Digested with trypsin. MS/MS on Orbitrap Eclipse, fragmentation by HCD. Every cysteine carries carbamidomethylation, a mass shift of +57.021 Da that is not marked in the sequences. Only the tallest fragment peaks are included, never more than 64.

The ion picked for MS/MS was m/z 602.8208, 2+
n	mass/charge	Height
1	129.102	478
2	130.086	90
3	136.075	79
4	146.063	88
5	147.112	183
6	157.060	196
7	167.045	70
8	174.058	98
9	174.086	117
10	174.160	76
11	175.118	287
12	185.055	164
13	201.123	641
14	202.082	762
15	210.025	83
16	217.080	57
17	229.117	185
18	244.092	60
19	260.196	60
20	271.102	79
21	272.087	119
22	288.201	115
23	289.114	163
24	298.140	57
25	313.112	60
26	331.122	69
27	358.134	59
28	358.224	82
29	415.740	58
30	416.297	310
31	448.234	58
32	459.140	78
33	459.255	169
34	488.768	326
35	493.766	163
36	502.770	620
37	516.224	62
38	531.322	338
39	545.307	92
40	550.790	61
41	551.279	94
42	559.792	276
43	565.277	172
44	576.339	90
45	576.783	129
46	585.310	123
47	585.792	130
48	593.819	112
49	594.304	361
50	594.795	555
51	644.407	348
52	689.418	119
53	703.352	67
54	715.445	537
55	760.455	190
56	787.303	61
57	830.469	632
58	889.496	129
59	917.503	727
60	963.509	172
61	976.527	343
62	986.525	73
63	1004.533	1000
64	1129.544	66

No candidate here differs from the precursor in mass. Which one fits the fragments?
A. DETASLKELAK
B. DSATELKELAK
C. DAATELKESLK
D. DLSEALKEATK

DLSEALKEATK (D). Count of matched b and y ions: 2 for A, 2 for B, 3 for C and 11 for D.

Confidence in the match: very strong
Peak assignments:
129.102  y1-18
130.086  y1-17
147.112  y1
201.123  a2
229.117  b2
298.140  b3-18
448.234  y4
488.768  y9^2
516.224  b5
545.307  y10^2
576.339  y5
593.819  prec-18^2
594.304  prec-17^2
689.418  y6
760.455  y7
889.496  y8
976.527  y9